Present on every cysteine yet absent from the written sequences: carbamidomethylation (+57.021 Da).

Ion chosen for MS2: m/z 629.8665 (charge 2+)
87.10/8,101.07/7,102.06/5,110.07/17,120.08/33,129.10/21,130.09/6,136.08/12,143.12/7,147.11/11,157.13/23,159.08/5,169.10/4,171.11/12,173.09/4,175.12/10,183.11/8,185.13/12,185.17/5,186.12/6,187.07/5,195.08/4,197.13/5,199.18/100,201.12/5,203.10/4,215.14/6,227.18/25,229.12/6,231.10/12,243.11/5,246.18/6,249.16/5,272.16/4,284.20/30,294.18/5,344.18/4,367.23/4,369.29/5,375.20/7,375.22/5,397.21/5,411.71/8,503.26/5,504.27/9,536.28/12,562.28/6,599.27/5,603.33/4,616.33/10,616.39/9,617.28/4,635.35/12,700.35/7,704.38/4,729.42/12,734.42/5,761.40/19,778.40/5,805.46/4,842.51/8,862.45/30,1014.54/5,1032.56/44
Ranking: {"LIGLTGTVEEVK": "almost certain, 99%"}
Modifications: none | Formula: C56H99N13O19 | Calculated monoisotopic mass: 1257.7180 Da | Intensity explained: 52% | Cleavages seen: 10 of 11 | Source protein: Synthesis of cytochrome C oxidase 2 (LOC127374605, A0A8P4KIA2) | Organism: Dicentrarchus labrax | Order taken from the database: none
What each peak is: y1 +K 147.11, y2 +V 246.18, y3 +E 375.22, y4 +E 504.27, y5 +V 603.33, y6 +T 704.38, y7 +G 761.40, y8 +T 862.45, y10 +GL 1032.56, b2 +LI 227.18, b3 +G 284.20, y1-H2O 129.10, y1-NH3 130.09, y6-NH3(2+) 344.18, y10-H2O 1014.54, a2 199.18, int TG 159.08, int TV-H2O 183.11, int LT-H2O 197.13, int TV 201.12, int LT 215.14, int VE 229.12, int GLT 272.16, immonium E 102.06
Another precursor seems to contribute: IGKPAPDFSATAVVGGQFK/3 at m/z 630.68, with b2 171.11, y2 294.18, y5 536.28, y6 635.35, y7 734.42, y8 805.46

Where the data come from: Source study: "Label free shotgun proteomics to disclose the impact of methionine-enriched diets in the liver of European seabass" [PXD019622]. The sample was sourced from Dicentrarchus labrax. Sample details: material: liver; time: 85 days of feeding. Peptides were generated by digestion with trypsin. Data were collected on Q Exactive.